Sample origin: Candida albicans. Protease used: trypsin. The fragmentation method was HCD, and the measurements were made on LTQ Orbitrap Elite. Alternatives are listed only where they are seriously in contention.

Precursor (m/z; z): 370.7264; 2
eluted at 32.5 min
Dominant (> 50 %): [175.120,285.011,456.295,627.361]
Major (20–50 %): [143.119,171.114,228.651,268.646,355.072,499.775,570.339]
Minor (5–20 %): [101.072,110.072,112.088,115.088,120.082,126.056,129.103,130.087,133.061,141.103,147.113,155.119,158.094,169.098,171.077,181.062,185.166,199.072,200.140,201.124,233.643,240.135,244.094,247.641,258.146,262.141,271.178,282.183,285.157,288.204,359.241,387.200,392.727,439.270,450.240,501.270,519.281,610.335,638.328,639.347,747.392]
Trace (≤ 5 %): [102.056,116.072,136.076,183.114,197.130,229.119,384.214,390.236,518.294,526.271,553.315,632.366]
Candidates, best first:
#1 LGNPALR (99%)
Elemental formula: C32H57N11O9 | Monoisotopic mass: 739.4341 Da | Mass error: +5.6 ppm | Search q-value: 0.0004 | Protein match: Glycine cleavage system P protein (GCV2, A0A1D8PE97) | Residues: 344-350 | Taxon: Candida albicans | Order taken from the database: none
Fragment ions:
| m/z | ion |
|---|---|
| 456.295 | y4 |
| 627.361 | y6 |
| 175.120 | y1 |
| 143.119 | a2 |
| 171.114 | b2 |
| 570.339 | y5 |
| 228.651 | y4²⁺ |
| 359.241 | y3 |
| 288.204 | y2 |
| 439.270 | y4-NH3 |
| 169.098 | int. PA |
| 610.335 | y6-NH3 |
| 285.157 | b3 |
| 141.103 | int. PA-CO |
| 112.088 | R-NH3 immonium |
| 271.178 | y2-NH3 |
| 158.094 | y1-NH3 |
| 282.183 | int. PAL |
| 553.315 | y5-NH3 |